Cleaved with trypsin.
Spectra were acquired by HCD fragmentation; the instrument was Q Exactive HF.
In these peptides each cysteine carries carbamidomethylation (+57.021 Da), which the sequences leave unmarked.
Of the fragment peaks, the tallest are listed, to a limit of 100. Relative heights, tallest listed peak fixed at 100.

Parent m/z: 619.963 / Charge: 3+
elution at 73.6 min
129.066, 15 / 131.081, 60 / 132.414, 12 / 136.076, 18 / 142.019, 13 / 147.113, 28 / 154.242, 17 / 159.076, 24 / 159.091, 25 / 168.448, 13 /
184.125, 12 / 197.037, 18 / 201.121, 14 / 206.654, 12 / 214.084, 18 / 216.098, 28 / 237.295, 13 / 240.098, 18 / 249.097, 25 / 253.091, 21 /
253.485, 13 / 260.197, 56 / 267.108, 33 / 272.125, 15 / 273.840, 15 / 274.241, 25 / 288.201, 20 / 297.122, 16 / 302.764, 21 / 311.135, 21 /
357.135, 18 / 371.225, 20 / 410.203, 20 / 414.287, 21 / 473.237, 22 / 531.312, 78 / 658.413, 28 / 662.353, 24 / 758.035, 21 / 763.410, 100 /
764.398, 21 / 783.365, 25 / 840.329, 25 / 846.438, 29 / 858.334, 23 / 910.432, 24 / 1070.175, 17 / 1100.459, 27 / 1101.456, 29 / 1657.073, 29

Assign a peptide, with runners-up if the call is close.
SATNVEQAFM[+15.9949]TMAAEIK
Estimated confidence: confident

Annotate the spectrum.
* 131.08 = a2
* 147.11 = y1
* 159.08 = b2
* 260.20 = y2
* 272.13 = int(AAE)
* 357.14 = b4-NH3
* 371.23 = y3-H2O
* 473.24 = b5
* 531.31 = y5
* 662.35 = y6
* 763.41 = y7
* 783.37 = b8-H2O
* 846.44 = y8-CH4SO
* 910.43 = y8

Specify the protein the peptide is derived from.
FI01544p (Rab1, O18332), residues 157 to 173.